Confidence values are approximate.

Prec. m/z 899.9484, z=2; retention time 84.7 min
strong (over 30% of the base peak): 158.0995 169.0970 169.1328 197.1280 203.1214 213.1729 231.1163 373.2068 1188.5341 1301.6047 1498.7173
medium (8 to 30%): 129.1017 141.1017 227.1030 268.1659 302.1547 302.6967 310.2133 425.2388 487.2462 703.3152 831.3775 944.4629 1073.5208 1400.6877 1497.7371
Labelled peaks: 373.21 (y3 +PEK) | 487.25 (y4 +N) | 703.32 (y6 +SE) | 831.38 (y7 +Q) | 944.46 (y8 +I) | 1073.52 (y9 +E) | 1188.53 (y10 +D) | 1301.60 (y11 +L) | 1400.69 (y12 +V) | 1497.74 (y13 +P) | 231.12 (b2 +MV) | 302.15 (b3 +A) | 129.10 (y1-H2O) | 203.12 (a2) | 141.10 (int AP-CO) | 169.10 (int AP) | 169.13 (int PV-CO) | 197.13 (int PV) | 227.10 (int PE) | 268.17 (int VAP) | 310.21 (int PVL) | 425.24 (int PVLD)
Candidate peptides: {"MVAPVLDEIQSENPEK": 0.99}
Calculated monoisotopic mass: 1797.8819 Da
Precursor error: +0.2 ppm
Intensity explained: 86%
Backbone bonds with an ion: 11 of 15
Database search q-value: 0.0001
Neutral mass: 1797.882 Da

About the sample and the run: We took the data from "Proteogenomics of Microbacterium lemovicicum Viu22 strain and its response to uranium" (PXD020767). The sample derives from Microbacterium sp. LEw-1055. Recorded for this sample: strain: Viu22. Proteolysis: trypsin. Instrument used: Q Exactive HF.